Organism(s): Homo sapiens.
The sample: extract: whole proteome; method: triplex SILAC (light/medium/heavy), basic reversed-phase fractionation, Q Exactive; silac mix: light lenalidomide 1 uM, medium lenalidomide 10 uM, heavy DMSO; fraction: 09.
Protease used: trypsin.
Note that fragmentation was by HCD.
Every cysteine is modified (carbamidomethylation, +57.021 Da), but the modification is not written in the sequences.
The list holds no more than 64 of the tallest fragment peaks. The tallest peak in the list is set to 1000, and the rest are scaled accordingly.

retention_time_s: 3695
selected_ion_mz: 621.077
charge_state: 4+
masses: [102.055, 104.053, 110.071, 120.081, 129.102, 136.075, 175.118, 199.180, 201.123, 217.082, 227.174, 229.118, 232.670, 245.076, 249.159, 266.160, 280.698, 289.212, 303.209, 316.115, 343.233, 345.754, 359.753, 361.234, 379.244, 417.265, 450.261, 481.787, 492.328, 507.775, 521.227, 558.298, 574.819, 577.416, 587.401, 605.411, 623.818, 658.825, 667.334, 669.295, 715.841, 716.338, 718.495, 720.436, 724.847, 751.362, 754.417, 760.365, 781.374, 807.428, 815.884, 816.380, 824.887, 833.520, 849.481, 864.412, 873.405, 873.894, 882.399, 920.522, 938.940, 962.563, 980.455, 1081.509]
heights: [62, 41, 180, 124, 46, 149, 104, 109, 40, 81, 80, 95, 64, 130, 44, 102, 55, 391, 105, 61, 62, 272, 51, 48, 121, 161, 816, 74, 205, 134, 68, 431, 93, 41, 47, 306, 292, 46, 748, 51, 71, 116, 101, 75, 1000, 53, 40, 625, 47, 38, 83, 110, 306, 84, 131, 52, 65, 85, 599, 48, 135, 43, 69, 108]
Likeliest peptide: HKIIILDEADSMTDGAQQALRR
How sure: 99%
Alternatives: n/a
Modified residues: none
Formula: C104H177N33O35S
Calculated mass: 2480.2806 Da
Backbone bonds with an ion: 14 of 21
Source protein: Replication factor C subunit 2 (RFC2, P35250)
Observed mass: 2480.279 Da
Annotated peaks: 102.055 immonium E; 104.053 immonium M; 110.071 immonium H; 175.118 y1; 199.180 II-28 internal; 201.123 LD-28 internal; 217.082 TD internal; 227.174 II internal; 229.118 LD internal; 245.076 DE internal; 266.160 b2; 303.209 b5(2+); 316.115 DEA internal; 359.753 b6(2+); 361.234 b3-18; 379.244 b3; 417.265 b7(2+); 450.261 y8(2+); 481.787 b8(2+); 492.328 b4; 507.775 y9(2+); 558.298 y10(2+); 574.819 b10(2+); 577.416 a5; 587.401 b5-18; 605.411 b5; 623.818 y11(2+); 658.825 y12-17(2+); 667.334 y12(2+); 715.841 y13-18(2+); 716.338 y13-17(2+); 718.495 b6; 724.847 y13(2+); 751.362 y14-18(2+); 760.365 y14(2+); 815.884 y15-18(2+); 816.380 y15-17(2+); 824.887 y15(2+); 833.520 b7; 873.894 y16-17(2+); 882.399 y16(2+); 938.940 y17(2+); 962.563 b8